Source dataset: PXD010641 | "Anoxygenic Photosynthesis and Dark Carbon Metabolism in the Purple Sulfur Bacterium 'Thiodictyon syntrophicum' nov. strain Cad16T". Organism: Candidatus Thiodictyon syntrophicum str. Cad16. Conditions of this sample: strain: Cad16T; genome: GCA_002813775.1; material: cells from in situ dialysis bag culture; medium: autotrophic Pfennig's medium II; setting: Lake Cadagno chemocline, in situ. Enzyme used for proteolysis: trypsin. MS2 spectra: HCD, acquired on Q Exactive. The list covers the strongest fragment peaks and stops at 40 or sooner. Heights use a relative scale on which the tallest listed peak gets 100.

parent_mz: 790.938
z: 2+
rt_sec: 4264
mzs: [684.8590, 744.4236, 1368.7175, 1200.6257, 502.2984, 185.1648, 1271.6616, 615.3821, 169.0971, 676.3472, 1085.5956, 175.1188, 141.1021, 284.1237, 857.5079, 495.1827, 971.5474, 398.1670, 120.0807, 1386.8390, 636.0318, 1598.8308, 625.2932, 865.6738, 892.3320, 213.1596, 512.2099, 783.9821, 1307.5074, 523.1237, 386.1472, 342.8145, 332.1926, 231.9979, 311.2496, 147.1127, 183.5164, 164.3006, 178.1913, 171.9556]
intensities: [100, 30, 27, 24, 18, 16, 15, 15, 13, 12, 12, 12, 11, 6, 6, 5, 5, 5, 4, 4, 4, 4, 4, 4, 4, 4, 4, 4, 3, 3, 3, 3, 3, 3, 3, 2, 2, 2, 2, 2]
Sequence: IVPADNNIEILVDR
ID confidence: almost certain
Other contenders: none close
Explained intensity: 84%
Bond coverage: 10 of 13
Protein: CARDB domain-containing protein (THSYN_09635, A0A2K8UGR2)
Protein's organism: Candidatus Thiodictyon
Order taken from the database: I1-V2, L11-D13
Ion assignments: 141.1021 = internal PA-CO, 169.0971 = internal PA, 175.1188 = y1, 185.1648 = a2, 213.1596 = b2, 284.1237 = internal PAD, 398.1670 = internal PADN, 502.2984 = y4, 512.2099 = internal PADNN, 615.3821 = y5, 625.2932 = internal PADNNI, 676.3472 = y12-NH3(2+), 684.8590 = y12(2+), 744.4236 = y6, 857.5079 = y7, 971.5474 = y8, 1085.5956 = y9, 1200.6257 = y10, 1271.6616 = y11, 1368.7175 = y12